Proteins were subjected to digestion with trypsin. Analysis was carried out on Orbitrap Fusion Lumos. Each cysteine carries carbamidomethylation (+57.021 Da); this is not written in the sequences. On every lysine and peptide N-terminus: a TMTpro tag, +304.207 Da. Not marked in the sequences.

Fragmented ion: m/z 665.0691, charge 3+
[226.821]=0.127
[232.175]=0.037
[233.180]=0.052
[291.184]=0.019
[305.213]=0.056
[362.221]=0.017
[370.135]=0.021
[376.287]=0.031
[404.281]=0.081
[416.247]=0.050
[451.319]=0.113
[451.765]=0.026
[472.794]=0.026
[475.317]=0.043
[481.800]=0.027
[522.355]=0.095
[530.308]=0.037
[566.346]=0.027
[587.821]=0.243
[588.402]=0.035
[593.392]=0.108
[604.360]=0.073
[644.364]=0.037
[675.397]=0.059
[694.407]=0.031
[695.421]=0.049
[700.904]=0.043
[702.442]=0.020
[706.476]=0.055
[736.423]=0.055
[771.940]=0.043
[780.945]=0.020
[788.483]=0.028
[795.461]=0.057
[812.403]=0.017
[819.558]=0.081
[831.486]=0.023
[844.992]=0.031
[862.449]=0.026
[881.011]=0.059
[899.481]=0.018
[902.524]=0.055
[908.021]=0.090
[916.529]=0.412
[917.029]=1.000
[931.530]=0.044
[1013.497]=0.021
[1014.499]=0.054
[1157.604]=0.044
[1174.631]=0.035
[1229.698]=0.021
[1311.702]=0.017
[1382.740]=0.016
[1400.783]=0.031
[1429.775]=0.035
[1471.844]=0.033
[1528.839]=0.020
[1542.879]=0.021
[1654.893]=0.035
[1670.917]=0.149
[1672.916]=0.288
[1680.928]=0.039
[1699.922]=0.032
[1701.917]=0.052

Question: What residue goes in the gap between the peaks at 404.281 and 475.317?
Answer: The gap comes to 71.036. The residue that fits is alanine (A), residue mass 71.037.

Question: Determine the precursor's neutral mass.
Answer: 1992.185 Da, which is the difference m/z − 1.00728 multiplied by 3.

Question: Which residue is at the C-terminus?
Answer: It is lysine (K).

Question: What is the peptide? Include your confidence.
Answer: VAEALRDDLLAAK [99%]

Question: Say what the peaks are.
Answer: intact tag = 305.213, a1 = 376.287, b1 = 404.281, y1 = 451.319, b6++ = 472.794, b2 = 475.317, y2 = 522.355, b7++ = 530.308, b8++ = 587.821, y3 = 593.392, b3 = 604.360, b9++ = 644.364, b4 = 675.397, y10++ = 695.421, b10++ = 700.904, y4 = 706.476, b11++ = 736.423, b12++ = 771.940, b5 = 788.483, y12++ = 795.461, y5 = 819.558, b8-NH3 = 1157.604, b8 = 1174.631, b11 = 1471.844, b12 = 1542.879

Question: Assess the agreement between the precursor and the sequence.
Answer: Calculated m/z 665.0694 implies an error of -0.5 ppm.